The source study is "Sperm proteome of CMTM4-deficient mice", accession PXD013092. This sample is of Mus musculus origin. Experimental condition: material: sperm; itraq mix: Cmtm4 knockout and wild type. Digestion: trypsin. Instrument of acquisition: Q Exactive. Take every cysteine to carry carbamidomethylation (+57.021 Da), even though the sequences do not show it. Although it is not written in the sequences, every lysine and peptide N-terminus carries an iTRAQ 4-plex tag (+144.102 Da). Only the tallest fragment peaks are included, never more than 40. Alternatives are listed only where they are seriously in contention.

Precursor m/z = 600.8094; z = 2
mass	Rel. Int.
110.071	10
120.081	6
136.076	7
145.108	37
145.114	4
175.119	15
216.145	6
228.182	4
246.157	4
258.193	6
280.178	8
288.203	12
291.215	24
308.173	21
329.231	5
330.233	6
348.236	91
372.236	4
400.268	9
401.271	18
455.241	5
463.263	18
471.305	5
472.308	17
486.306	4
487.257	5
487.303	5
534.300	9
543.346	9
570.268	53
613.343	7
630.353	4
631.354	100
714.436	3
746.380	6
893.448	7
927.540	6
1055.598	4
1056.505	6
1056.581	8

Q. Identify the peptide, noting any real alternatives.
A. {"YFDPAN[Deamidated]GK": 0.99}

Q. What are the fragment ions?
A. 291.215 = y1 | 348.236 = y2 | 463.263 = y3 | 534.300 = y4 | 631.354 = y5 | 746.380 = y6 | 893.448 = y7 | 308.173 = b1 | 455.241 = b2 | 570.268 = b3 | 280.178 = a1 | 120.081 = imm. F | 136.076 = imm. Y | 145.108 = intact tag